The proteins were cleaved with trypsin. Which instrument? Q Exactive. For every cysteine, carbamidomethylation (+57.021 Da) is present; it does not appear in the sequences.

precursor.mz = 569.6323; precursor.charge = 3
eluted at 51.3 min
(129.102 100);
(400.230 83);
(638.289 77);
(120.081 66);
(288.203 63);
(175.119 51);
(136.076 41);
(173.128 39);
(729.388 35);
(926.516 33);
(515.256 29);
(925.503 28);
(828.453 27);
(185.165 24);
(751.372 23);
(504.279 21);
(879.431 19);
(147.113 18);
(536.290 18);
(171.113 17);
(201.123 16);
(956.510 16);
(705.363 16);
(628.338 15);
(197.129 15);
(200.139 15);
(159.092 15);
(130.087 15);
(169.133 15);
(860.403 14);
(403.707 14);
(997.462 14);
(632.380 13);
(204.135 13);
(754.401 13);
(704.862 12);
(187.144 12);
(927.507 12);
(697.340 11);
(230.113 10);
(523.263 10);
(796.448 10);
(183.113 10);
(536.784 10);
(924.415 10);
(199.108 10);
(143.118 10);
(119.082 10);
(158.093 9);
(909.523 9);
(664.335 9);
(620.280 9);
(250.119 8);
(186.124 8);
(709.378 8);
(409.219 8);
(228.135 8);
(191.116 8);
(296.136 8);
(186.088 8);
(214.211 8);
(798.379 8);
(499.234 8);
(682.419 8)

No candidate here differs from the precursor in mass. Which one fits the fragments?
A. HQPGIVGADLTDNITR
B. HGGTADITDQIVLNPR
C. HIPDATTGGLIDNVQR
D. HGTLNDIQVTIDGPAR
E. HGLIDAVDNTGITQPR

D, that is, HGTLNDIQVTIDGPAR. How many b and y ions does each candidate match? 1 for A, 1 for B, 2 for C, 13 for D and 3 for E.

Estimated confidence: very strong
Labelled peaks:
158.093  y1-NH3
175.119  y1
296.136  b3
400.230  y4
409.219  b4
515.256  y5
523.263  b5
620.280  b6-H2O
628.338  y6
638.289  b6
729.388  y7
751.372  b7
828.453  y8
879.431  b8
956.510  y9